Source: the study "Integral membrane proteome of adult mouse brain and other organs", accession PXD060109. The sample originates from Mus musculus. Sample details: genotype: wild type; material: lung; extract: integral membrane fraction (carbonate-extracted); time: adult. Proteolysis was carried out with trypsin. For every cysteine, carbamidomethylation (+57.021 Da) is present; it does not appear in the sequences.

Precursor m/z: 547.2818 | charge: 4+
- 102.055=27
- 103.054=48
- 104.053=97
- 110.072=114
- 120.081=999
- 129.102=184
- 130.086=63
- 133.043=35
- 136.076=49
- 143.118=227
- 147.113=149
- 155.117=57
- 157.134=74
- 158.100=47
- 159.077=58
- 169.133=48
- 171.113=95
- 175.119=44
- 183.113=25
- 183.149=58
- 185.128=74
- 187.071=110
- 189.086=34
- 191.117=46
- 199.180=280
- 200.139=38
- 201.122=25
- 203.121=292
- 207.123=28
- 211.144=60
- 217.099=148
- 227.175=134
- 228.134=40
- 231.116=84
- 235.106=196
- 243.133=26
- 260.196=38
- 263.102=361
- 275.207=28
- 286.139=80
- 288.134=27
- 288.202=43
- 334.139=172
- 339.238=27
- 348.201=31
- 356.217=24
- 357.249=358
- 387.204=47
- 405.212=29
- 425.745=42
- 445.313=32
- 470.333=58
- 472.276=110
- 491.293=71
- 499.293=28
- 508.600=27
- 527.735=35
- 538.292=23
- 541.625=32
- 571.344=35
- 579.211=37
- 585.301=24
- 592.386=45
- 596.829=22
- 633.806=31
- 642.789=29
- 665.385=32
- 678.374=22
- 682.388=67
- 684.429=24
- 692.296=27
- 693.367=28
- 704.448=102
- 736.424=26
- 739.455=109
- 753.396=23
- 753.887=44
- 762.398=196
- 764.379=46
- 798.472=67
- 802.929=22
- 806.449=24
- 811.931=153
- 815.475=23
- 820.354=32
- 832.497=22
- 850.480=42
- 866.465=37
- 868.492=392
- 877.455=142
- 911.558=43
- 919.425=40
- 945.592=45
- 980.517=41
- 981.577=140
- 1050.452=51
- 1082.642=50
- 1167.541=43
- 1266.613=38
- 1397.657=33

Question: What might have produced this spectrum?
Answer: FDAVMVCSGHHIQPHLPLK
Match confidence: 99%

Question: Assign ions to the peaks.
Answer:
120.081,imm F
263.102,b2
357.249,y3
203.121,int(VM-CO)
143.118,int(AV-CO)
235.106,a2
762.398,y13(2+)
129.102,y1-H2O
334.139,b3
811.931,y14(2+)
147.113,y1
877.455,y15(2+)
110.072,imm H
187.071,int(DA)
704.448,y6
104.053,imm M
171.113,int(AV)
231.116,int(VM)
286.139,int(DAV)
682.388,y12(2+)
130.086,y1-NH3
211.144,int(LP)
183.149,int(LP-CO)
470.333,y4
159.077,int(DA-CO)
1082.642,y9
945.592,y8
753.887,y13-NH3(2+)
260.196,y2
133.043,imm C(cam)
541.625,y14(3+)
348.201,int(PHL)
339.238,y3-H2O
508.600,y13(3+)
585.301,y15(3+)
815.475,y7-NH3
753.396,y13-H2O(2+)
802.929,y14-H2O(2+)
832.497,y7

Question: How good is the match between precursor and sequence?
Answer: Theory gives m/z 547.2804; the error is then +2.6 ppm.

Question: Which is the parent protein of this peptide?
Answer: Dimethylaniline monooxygenase [N-oxide-forming] 2 (Fmo2, Q8K2I3), residues 140 to 158.